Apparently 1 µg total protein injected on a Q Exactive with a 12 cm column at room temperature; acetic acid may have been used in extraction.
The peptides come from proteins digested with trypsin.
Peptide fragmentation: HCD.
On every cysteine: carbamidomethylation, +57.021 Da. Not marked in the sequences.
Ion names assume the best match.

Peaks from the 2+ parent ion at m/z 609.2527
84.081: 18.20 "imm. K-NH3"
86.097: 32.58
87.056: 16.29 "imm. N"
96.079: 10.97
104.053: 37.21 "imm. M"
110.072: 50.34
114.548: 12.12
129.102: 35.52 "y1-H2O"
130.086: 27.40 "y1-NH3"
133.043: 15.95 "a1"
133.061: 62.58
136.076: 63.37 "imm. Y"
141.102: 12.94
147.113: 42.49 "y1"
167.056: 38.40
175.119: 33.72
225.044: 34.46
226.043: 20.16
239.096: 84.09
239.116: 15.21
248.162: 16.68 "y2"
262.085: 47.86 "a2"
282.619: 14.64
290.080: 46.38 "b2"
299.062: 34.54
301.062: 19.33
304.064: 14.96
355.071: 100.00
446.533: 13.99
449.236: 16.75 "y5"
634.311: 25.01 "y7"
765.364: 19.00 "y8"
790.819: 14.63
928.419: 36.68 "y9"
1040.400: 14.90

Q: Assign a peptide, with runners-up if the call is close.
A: CEYMNAGGSTK, very high, 99%

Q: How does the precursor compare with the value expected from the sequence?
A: Expected m/z 609.2499; deviation +4.6 ppm.